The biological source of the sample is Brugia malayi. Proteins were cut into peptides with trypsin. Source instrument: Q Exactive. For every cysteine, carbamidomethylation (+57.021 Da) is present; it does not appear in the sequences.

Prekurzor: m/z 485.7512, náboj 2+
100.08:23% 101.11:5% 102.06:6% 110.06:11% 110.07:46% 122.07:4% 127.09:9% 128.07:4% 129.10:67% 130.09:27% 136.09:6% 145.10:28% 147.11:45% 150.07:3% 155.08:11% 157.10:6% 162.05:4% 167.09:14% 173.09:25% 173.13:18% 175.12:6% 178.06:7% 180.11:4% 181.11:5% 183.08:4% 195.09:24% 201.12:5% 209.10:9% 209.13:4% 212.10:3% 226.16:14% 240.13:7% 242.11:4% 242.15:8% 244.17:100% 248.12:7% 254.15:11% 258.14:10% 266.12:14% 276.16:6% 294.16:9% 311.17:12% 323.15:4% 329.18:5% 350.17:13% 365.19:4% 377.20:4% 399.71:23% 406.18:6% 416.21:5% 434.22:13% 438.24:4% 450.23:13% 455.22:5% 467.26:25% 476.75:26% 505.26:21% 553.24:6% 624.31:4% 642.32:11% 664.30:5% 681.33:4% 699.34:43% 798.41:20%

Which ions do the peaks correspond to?
147.11 → y1
276.16 → y2
377.20 → y3
434.22 → y4
505.26 → y5
642.32 → y6
699.34 → y7
350.17 → y7++
798.41 → y8
399.71 → y8++
450.23 → y9++
173.09 → b2
329.18 → b4
129.10 → y1-H2O
130.09 → y1-NH3
258.14 → y2-H2O
416.21 → y4-H2O
624.31 → y6-H2O
681.33 → y7-H2O
155.08 → b2-H2O
254.15 → b3-H2O
311.17 → b4-H2O
145.10 → a2
244.17 → a3
476.75 → prec-H2O++
157.10 → int VG
167.09 → int GH-CO
173.13 → int TV-CO
181.11 → int HA-CO
195.09 → int GH
201.12 → int TV
209.10 → int HA
266.12 → int GHA
294.16 → int VGH
323.15 → int GHAG
365.19 → int VGHA
101.11 → immonium K
102.06 → immonium E
110.07 → immonium H

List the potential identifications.
- ATVGHAGTEK | 99%

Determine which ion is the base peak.
m/z 244.17 is due to a3, that is, the first 3 residues (ATV), charge 1+, minus CO.

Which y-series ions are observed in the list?
y1, y2, y3, y4, y5, y6, y7, y8 and y9.

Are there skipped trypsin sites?
Count: 0.